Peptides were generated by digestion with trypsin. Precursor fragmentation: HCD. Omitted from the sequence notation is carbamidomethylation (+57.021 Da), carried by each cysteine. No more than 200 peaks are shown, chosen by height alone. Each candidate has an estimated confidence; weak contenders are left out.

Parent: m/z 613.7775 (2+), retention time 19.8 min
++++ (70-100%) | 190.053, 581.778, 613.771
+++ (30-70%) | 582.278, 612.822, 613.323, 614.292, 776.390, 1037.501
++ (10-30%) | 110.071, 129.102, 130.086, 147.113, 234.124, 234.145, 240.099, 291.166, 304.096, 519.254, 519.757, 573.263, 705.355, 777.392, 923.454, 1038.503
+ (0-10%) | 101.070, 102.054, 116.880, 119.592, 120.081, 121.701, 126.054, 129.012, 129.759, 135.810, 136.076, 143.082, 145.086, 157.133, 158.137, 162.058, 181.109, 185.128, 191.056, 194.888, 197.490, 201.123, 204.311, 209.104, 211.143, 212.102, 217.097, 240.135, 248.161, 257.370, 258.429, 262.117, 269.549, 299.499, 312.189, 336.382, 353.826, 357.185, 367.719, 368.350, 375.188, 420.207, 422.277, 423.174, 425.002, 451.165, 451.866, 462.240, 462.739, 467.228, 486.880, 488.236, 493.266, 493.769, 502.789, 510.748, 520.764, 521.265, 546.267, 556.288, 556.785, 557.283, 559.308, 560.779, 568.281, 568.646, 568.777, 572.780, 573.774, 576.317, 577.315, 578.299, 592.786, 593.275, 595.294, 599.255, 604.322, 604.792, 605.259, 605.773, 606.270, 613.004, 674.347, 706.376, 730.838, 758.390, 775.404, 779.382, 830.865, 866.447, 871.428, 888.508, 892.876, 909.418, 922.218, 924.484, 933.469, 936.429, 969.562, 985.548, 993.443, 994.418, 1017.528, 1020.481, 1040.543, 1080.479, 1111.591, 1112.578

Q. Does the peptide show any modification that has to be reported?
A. Yes, the following: acetylation on the N-terminus and oxidation on M1.

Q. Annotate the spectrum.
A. 147.113 (y1), 234.145 (y2), 291.166 (y3), 420.207 (y4), 705.355 (y6), 776.390 (y7), 923.454 (y8), 1037.501 (y9), 519.254 (y9²⁺), 190.053 (b1), 304.096 (b2), 451.165 (b3), 129.102 (y1-H2O), 130.086 (y1-NH3), 1020.481 (y9-NH3), 240.099 (b2-CH4SO), 162.058 (a1), 423.174 (a3), 581.778 (precursor-CH4SO²⁺), 605.259 (precursor-NH3²⁺), 234.124 (int NF-CO), 262.117 (int NF), 102.054 (imm E), 120.081 (imm F), 191.056 (b1 M+1), 519.757 (y9²⁺ M+1), 582.278 (precursor-CH4SO²⁺ M+1), 777.392 (y7 M+1), 1038.503 (y9 M+1)

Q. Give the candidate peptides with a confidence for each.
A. {"[Acetyl]-M[Oxidation]NFAEREGSK": 0.99}

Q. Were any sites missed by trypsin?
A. The peptide has 1, after R6.

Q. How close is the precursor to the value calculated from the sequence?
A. Calculation gives m/z 613.7771, hence an error of +0.6 ppm.